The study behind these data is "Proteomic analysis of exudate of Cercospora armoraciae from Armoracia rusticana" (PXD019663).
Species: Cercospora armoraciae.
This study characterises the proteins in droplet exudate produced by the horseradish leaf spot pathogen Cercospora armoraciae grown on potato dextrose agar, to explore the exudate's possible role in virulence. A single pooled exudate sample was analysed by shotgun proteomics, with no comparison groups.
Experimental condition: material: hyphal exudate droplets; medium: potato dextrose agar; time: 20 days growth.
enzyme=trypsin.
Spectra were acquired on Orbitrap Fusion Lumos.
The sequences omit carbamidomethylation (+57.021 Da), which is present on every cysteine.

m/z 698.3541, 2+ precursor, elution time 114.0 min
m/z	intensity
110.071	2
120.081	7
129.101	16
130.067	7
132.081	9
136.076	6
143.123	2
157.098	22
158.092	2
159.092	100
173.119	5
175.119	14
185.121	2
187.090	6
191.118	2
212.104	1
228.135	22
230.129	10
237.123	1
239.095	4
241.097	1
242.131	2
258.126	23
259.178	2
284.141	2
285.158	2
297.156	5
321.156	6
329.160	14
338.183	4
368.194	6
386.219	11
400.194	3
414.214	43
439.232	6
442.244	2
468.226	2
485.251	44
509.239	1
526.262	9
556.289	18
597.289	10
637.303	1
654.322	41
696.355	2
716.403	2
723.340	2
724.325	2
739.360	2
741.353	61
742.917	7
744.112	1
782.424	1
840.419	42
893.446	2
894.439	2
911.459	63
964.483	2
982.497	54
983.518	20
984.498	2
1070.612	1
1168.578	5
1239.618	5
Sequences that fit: {"(carb)-LAWAAVSGASTYR": "probable"}
Monoisotopic mass: 1394.6943 Da; Intensity explained: 84%; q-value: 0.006; Residues the ladder does not order: G8-A9
Assignments:
- 129.10: a1
- 136.08: imm Y
- 157.10: b1
- 158.09: y1-NH3
- 159.09: imm W
- 175.12: y1
- 228.14: b2
- 230.13: int(AW-CO)
- 258.13: int(AW)
- 321.16: y2-NH3
- 329.16: int(AWA)
- 338.18: y2
- 386.22: a3
- 414.21: b3
- 439.23: y3
- 485.25: b4
- 509.24: y4-NH3
- 526.26: y4
- 556.29: b5
- 654.32: y6
- 723.34: y7-H2O
- 724.33: y7-NH3
- 741.35: y7
- 840.42: y8
- 893.45: y9-H2O
- 894.44: y9-NH3
- 911.46: y9
- 964.48: y10-H2O
- 982.50: y10
- 1168.58: y11
- 1239.62: y12